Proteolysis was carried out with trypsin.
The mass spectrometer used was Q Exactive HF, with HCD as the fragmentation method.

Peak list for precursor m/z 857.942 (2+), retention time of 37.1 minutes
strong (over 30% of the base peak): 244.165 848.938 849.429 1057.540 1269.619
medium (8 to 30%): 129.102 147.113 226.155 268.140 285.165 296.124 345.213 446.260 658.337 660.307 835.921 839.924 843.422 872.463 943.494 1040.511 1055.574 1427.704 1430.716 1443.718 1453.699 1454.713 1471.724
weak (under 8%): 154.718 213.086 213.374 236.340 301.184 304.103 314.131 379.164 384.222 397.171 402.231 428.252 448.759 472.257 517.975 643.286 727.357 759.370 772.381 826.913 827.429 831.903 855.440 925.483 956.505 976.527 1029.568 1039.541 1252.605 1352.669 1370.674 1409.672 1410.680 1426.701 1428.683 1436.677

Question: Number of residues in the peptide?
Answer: Residue count: 15.

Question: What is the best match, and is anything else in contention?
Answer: QRPYDVIANPDTTPK - secure

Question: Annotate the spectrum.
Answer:
129.102  y1-H2O
147.113  y1
213.086  int. PD
226.155  y2-H2O
244.165  y2
268.140  b2-NH3
285.165  b2
345.213  y3
428.252  y4-H2O
446.260  y4
472.257  b8++
643.286  b5-NH3
658.337  y6
660.307  b5
727.357  b13-H2O++
759.370  b6
772.381  y7
843.422  y8
848.938  prec-H2O++
849.429  prec-NH3++
855.440  b7-NH3
872.463  b7
925.483  b8-H2O
943.494  b8
956.505  y9
1039.541  b9-H2O
1040.511  b9-NH3
1055.574  y10
1057.540  b9
1252.605  b11-NH3
1269.619  b11
1352.669  b12-H2O
1370.674  b12
1430.716  y13
1443.718  a13
1453.699  b13-H2O
1454.713  b13-H2O 13C
1471.724  b13

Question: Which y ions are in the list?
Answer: y1, y2, y3, y4, y6, y7, y8, y9, y10 and y13.